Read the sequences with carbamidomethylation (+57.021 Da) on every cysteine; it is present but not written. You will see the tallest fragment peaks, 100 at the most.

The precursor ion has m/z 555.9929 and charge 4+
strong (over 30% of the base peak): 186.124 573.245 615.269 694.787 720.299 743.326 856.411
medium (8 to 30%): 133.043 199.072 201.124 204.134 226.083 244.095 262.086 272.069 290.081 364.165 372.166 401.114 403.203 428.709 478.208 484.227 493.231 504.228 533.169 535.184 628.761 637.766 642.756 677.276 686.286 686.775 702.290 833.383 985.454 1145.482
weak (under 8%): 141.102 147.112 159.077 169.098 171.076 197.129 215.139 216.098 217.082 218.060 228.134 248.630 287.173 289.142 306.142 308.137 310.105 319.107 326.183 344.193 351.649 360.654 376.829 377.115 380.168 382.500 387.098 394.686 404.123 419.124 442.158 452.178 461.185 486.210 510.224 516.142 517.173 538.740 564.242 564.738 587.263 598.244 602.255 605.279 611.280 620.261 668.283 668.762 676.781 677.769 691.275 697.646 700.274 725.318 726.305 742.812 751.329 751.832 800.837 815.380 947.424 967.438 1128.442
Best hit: GKTGCTDINECEIGAHNCGK - confident, 99%
Modified residues: only the fixed ones
Molecular formula: C86H141N29O34S3
Calculated mass: 2219.9358 Da
Backbone bonds with an ion: 16 of 19
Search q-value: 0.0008
Source protein: Fibrillin-1 (FBN1, P35555)
Taxon: Homo sapiens
Observed mass: 2219.942 Da
Order not shown by the fragments: G1-K2, T6-D7, G14-A15
What each peak is:
720.299  b7
743.326  y7
573.245  y10++
186.124  b2
856.411  y8
615.269  y5
694.787  y12++
372.166  y7++
478.208  y4
428.709  y8++
628.761  y11-H2O++
290.081  EC internal
133.043  C(cam) immonium
484.227  y9-H2O++
985.454  y9
833.383  b8
637.766  y11++
1145.482  y10
364.165  y3
493.231  y9++
272.069  EC-H2O internal
262.086  CT internal
244.095  NE internal
702.290  b7-H2O
401.114  ECE-H2O internal
226.083  NE-H2O internal
504.228  b5
199.072  TD-H2O internal
204.134  y2
533.169  NECE internal
419.124  ECE internal
216.098  NE-CO internal
947.424  b9
564.738  y10-NH3++
287.173  b3
319.107  TGC internal
967.438  y9-H2O
360.654  b7++
217.082  TD internal
564.242  y10-H2O++
404.123  NEC internal
228.134  IN internal
726.305  y7-NH3
147.112  y1
344.193  b4
218.060  GC internal
382.500  y10+++
742.812  y13-NH3++
598.244  y5-NH3
538.740  b10++
351.649  b7-H2O++
377.115  CTD internal
751.329  y13++
380.168  GAHN internal
587.263  b6-H2O
169.098  b2-NH3
461.185  y4-NH3
326.183  b4-H2O
486.210  b5-H2O
308.137  y5++
815.380  b8-H2O
159.077  TG internal

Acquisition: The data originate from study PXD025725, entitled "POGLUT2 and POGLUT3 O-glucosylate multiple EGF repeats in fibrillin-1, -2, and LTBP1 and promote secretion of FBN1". Species sampled: Homo sapiens. Sample details: strain: HEK293T; material: recombinant protein purified from conditioned medium; genotype: wild type; protein: FBN1 N-terminal fragment. Proteins were cut into peptides with trypsin. Acquired on Q Exactive with HCD.